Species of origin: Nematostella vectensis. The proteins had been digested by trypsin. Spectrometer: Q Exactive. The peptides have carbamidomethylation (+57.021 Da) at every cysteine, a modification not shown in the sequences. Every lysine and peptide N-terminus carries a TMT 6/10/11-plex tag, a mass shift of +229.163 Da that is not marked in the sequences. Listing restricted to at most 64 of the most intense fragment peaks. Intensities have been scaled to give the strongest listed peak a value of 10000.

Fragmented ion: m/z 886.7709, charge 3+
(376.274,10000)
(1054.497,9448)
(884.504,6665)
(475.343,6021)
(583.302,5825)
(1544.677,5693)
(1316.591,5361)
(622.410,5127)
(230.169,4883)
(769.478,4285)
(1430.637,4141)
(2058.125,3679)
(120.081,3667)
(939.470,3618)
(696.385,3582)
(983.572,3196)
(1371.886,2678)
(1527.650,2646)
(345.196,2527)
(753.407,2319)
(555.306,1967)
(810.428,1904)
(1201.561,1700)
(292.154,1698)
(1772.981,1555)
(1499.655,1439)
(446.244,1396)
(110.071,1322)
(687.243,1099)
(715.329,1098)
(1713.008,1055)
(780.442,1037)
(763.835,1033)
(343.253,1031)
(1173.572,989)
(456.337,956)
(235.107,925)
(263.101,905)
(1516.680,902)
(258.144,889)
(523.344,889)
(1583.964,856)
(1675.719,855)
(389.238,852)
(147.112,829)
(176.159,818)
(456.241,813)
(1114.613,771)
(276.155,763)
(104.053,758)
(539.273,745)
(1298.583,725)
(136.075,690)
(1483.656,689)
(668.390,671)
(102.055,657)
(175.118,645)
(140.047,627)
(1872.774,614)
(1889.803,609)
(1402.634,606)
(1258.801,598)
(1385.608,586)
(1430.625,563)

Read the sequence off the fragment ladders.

The precursor sits at m/z 886.7709 with charge 3+, so the neutral mass is 2657.291 Da.

We read the y series from the C-terminus, starting from water plus a proton (19.018):
y1 376.274: +357.256 = K(+229.16)
y2 475.343: +99.069 = V
y3 622.410: +147.067 = F
y4 769.478: +147.068 = F
y5 884.504: +115.026 = D
y6 983.572: +99.068 = V
y7 1114.613: +131.041 = M
Intact peptide (MH+) less the final y ion: 1543.69 = a gap, left open

b ions, from the N-terminus, starting at a proton (1.007):
b1 345.196: +344.189 = D with the terminal +229.16
b2 446.244: +101.048 = T
b3 583.302: +137.058 = H
b4 696.385: +113.083 = L/I
b5 753.407: +57.022 = G
b6 810.428: +57.021 = G
b7 939.470: +129.042 = E
b8 1054.497: +115.027 = D
b9 1201.561: +147.064 = F
b10 1316.591: +115.030 = D
b11 1430.637: +114.046 = N
b12 1544.677: +114.040 = N
b13 1675.719: +131.042 = M
b15 1889.803: +214.084 = maybe D + V; order not shown

Calculated mass 2657.284 Da; matched peptide DTHLGGEDFDNNMVDFFVK. These steps cannot tell L from I.

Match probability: 99%
Fragment ions:
102.06 imm E
104.05 imm M
110.07 imm H
120.08 imm F
230.17 whole tag
235.11 DF-CO internal
263.10 DF internal
292.15 b3++
345.20 b1
376.27 y1
446.24 b2
475.34 y2
555.31 a3
583.30 b3
622.41 y3
668.39 a4
696.39 b4
753.41 b5
763.84 b12-H2O++
769.48 y4
810.43 b6
884.50 y5
939.47 b7
983.57 y6
1054.50 b8
1114.61 y7
1173.57 a9
1201.56 b9
1298.58 b10-H2O
1316.59 b10
1402.63 a11
1430.64 b11
1516.68 a12
1527.65 b12-NH3
1544.68 b12
1675.72 b13
1872.77 b15-NH3
1889.80 b15